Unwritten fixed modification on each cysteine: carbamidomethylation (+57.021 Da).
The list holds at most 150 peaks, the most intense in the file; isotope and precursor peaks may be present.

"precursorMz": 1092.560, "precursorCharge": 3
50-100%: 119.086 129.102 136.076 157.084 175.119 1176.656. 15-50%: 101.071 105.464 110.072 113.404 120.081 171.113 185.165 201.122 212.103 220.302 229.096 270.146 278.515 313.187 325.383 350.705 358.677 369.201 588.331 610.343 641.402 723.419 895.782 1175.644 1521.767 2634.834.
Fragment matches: 101.071 immonium Q; 110.072 immonium H; 175.119 y1; 313.187 internal ALAG; 369.201 y3; 610.343 y5; 641.402 b6; 723.419 y6; 1176.656 y10; 1521.767 y13
Rank 1: KLVNSVAGCADDALAGLVACNPN[Deamidated]LQLLQGHR
Confidence: 30%
Runners-up: KLVNSVAGCADDALAGLVACNPNLQ[Deamidated]LLQGHR [25%]
These differ only in where the modification sits.
Precursor neutral mass: 3274.658 Da

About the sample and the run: Taxonomy: Homo sapiens. Sample conditions: material: peripheral blood mononuclear cells; treatment: untreated control; extract: cytoplasmic proteins; method: LC-MS/MS, Q Exactive. Proteolysis: trypsin. Acquired with HCD fragmentation.